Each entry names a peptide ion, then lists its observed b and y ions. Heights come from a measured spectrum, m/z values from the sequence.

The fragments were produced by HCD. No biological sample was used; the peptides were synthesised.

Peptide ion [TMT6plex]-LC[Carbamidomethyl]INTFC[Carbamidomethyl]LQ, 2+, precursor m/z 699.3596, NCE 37
147.076	100	y1
260.160	50	y2
343.254	18	b1
420.191	7	y3
503.285	42	b2
616.369	34	b3
730.412	53	b4
831.460	65	b5
978.528	32	b6
1138.559	19	b7
1251.643	2	b8

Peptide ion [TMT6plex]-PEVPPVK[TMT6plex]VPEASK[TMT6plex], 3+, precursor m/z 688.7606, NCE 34
376.276	14	y1
380.724	2	y5^2
456.266	88	b2
463.308	11	y2
534.345	22	y3
555.334	67	b3
603.387	44	b7^2
608.887	8	y7^2
652.921	23	b8^2
658.421	1	y8^2
663.387	7	y4
706.948	13	y9^2
755.474	75	y10^2
760.440	100	y5
765.968	7	b10^2
801.487	2	b11^2
805.008	7	y11^2
845.003	1	b12^2
848.508	5	b6
859.509	19	y6
869.529	1	y12^2
1205.766	2	b7
1216.767	4	y7
1315.835	2	y8
1412.888	6	y9
1509.940	10	y10

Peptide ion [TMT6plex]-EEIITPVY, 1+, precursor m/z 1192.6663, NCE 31
281.150	2	y2
359.213	15	b1
378.202	5	y3
479.250	3	y4
488.255	79	b2
601.339	100	b3
714.424	74	b4
815.471	52	b5
912.524	3	b6
1011.592	3	b7

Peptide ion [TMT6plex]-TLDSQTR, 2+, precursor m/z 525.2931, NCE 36
175.119	40	y1
331.218	11	b1
444.302	14	b2
491.257	100	y4
559.329	93	b3
606.284	5	y5
646.361	18	b4
719.368	12	y6
774.419	24	b5
875.467	15	b6

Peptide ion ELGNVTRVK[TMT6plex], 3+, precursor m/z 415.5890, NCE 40
316.226	16	y3^2
366.750	59	y4^2
376.276	100	y1
416.284	41	y5^2
473.306	12	y6^2
475.344	67	y2
501.816	96	y7^2
558.359	10	y8^2

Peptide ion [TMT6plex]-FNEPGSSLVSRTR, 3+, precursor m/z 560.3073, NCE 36
175.119	30	y1
216.638	2	y3^2
260.154	3	y4^2
276.167	9	y2
309.688	5	y5^2
366.230	6	y6^2
377.239	15	b1
409.746	7	y7^2
432.268	2	y3
453.262	6	y8^2
481.773	1	y9^2
491.282	36	b2
519.300	14	y4
530.299	100	y10^2
594.820	3	y11^2
618.368	12	y5
620.324	89	b3
651.842	10	y12^2
702.378	4	b11^2
717.377	2	b4
752.901	13	b12^2
774.398	13	b5
818.484	4	y7
861.430	6	b6
905.516	2	y8
948.462	11	b7
962.538	2	y9
1059.591	4	y10
1061.547	3	b8

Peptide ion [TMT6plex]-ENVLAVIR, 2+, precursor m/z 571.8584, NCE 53
175.119	100	y1
288.203	12	y2
359.213	41	b1
387.271	5	y3
458.309	5	y4
473.256	97	b2
572.324	86	b3
670.461	2	y6
685.408	42	b4
756.445	13	b5
784.504	4	y7

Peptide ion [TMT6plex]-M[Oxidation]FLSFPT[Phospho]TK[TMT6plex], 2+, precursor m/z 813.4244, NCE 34
376.276	64	y1
377.206	45	b1
378.199	7	y4^2
477.323	100	y2
524.274	30	b2
637.358	28	b3
724.390	39	b4
871.459	28	b5
902.459	3	y5

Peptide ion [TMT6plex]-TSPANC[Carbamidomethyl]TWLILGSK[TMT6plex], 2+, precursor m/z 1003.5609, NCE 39
331.218	57	b1
376.276	44	y1
418.250	75	b2
463.308	30	y2
515.303	1	b3
520.329	100	y3
586.340	20	b4
633.413	84	y4
700.383	23	b5
746.497	45	y5
859.581	26	y6
860.413	15	b6
961.461	29	b7
1045.661	14	y7
1146.708	7	y8
1147.540	28	b8
1260.624	33	b9
1306.739	5	y9
1373.708	16	b10
1420.782	3	y10
1486.793	6	b11
1491.819	2	y11
1543.814	2	b12
1588.872	6	y12

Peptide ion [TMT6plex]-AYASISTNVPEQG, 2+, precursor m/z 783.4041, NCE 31
204.098	39	y2
333.140	4	y3
430.193	100	y4
464.271	5	b2
529.262	4	y5
535.308	9	b3
622.340	20	b4
735.424	31	b5
822.456	12	b6
923.504	11	b7
1037.547	69	b8
1136.615	63	b9

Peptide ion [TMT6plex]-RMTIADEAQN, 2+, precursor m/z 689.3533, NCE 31
133.061	14	y1
261.119	11	y2
332.156	3	y3
386.271	3	b1
401.744	6	b5^2
459.257	100	b6^2
461.199	2	y4
523.779	41	b7^2
559.297	36	b8^2
618.359	2	b3
623.327	79	b9^2
731.444	4	b4
802.481	3	b5
917.508	13	b6
1046.550	13	b7
1117.587	13	b8
1245.646	3	b9

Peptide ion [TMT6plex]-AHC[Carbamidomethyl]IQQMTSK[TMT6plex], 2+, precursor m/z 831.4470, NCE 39
301.207	100	b1
376.276	31	y1
438.266	89	b2
463.308	28	y2
564.355	53	y3
598.297	91	b3
695.396	53	y4
711.381	43	b4
823.455	33	y5
839.440	39	b5
951.513	33	y6
967.498	40	b6
1224.628	34	y8

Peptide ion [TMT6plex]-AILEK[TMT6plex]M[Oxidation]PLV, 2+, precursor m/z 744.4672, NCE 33
301.207	60	b1
328.223	20	y3
414.291	60	b2
507.342	60	b5^2
527.375	20	b3
580.859	100	b6^2
656.418	40	b4
685.928	80	b8^2